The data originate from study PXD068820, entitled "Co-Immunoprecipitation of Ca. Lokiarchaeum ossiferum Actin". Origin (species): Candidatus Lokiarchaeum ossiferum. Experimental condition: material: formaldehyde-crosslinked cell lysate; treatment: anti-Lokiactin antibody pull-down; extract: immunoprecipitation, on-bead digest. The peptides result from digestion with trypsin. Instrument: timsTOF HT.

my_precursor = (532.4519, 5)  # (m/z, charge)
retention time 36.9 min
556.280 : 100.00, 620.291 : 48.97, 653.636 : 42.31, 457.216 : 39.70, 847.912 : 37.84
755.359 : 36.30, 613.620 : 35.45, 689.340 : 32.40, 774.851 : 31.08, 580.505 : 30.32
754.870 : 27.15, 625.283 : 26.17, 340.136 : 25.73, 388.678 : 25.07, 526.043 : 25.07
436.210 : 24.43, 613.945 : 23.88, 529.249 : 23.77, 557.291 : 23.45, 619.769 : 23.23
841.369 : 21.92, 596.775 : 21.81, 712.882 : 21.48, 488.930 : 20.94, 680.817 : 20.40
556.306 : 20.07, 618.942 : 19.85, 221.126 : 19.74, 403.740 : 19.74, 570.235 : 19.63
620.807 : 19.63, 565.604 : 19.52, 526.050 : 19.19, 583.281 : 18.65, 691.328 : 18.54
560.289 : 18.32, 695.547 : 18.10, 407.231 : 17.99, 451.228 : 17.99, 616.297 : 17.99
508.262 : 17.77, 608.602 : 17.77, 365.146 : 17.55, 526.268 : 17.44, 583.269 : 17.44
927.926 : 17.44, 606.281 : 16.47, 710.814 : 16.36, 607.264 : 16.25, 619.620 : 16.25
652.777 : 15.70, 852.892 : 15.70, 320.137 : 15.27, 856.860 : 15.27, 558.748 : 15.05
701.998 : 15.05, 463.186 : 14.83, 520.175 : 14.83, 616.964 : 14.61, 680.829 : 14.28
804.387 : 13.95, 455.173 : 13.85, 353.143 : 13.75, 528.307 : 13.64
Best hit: QRGDVFTC[Carbamidomethyl]SVMHEALHNHYTQK
Conf.: 0.50
Other possibilities: something else (prob. 0.50)
Observed mass: 2657.223 Da
Identified fragments: 556.280 [b5], 457.216 [b4], 847.912 [y14++], 689.340 [y11++], 754.870 [y12++], 618.942 [y15+++], 620.807 [y10++], 565.604 [y14+++], 451.228 [internal-HEAL], 927.926 [y15++], 680.829 [y11-NH3++], 804.387 [b7]